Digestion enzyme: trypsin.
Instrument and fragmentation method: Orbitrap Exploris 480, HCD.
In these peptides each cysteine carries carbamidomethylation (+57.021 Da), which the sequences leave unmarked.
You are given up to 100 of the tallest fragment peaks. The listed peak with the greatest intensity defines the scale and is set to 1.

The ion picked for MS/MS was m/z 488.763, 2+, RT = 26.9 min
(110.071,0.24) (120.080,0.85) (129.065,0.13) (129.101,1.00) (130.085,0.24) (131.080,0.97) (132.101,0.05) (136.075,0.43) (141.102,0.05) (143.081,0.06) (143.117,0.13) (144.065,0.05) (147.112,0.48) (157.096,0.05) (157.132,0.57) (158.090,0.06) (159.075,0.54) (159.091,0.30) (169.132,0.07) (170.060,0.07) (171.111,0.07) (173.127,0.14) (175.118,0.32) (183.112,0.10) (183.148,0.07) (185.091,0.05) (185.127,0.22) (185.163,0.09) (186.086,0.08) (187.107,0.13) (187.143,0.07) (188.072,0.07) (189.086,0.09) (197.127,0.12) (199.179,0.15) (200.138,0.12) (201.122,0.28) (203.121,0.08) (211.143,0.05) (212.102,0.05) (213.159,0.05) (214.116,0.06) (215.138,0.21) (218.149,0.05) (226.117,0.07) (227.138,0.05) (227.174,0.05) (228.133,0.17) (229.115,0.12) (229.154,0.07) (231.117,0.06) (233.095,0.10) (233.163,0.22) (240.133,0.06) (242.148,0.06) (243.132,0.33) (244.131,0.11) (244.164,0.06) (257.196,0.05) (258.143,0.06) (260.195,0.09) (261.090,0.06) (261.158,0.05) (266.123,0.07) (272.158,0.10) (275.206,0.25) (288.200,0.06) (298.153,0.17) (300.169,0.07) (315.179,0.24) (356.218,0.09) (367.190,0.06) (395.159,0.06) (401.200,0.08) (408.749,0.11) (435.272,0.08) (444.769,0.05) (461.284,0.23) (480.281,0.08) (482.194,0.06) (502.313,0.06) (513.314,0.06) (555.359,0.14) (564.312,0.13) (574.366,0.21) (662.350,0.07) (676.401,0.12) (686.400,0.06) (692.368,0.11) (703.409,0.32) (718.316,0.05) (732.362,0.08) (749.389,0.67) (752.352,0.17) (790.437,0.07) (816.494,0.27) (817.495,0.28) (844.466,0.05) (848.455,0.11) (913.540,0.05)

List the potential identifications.
1) GAVGQEFLR (99%)

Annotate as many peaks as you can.
F immonium	120.080
b2	129.065
y1-NH3	158.090
y1	175.118
a3	200.138
b3	228.133
y2	288.200
y3	435.272
y4	564.312
y5	692.368
y6-NH3	732.362
y6	749.389
y7	848.455

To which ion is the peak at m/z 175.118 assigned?
Identity of m/z 175.118: y1 - the last residue (R), charge 1+.

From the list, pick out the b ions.
b2 and b3.